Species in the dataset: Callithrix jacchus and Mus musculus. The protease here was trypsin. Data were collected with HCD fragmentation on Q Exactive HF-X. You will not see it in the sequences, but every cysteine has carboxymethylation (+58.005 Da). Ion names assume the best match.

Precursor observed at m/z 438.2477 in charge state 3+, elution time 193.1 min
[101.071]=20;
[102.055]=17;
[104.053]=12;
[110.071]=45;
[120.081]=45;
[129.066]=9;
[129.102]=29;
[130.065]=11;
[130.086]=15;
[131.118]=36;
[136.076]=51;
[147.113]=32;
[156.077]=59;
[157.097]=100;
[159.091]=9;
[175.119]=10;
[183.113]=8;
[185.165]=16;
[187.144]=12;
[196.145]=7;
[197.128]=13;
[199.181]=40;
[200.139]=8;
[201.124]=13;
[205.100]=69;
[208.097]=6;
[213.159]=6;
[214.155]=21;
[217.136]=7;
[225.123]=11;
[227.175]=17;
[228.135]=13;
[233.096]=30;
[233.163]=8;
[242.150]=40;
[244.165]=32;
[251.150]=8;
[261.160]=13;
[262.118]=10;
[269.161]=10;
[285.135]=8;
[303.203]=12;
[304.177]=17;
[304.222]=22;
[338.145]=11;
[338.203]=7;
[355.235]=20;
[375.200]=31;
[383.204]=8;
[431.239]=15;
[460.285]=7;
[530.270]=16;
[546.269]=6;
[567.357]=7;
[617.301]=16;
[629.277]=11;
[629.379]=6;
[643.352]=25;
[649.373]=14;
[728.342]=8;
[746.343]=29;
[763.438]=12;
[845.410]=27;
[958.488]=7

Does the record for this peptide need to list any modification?
No reportable modification.

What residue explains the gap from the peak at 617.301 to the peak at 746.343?
The match is glutamate (E): gap 129.042, residue mass 129.043.

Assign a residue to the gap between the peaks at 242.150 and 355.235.
That is a gap of 113.085, so it matches leucine or isoleucine (L/I) (residue mass 113.084).

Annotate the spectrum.
y1 = 147.11 | y3 = 431.24 | y4 = 546.27 | y5 = 617.30 | y6 = 746.34 | y7 = 845.41 | y8 = 958.49 | b2 = 242.15 | b3 = 355.24 | y1-H2O = 129.10 | y1-NH3 = 130.09 | y6-H2O = 728.34 | b2-NH3 = 225.12 | b3-NH3 = 338.20 | a2 = 214.16 | immonium Q = 101.07 | immonium E = 102.06 | immonium H = 110.07 | immonium F = 120.08

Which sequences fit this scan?
IQILVEADHFK
Certainty: 99%

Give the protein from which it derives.
Galectin (LGALS3, F6QBX3, Callithrix jacchus), residues 216 to 226.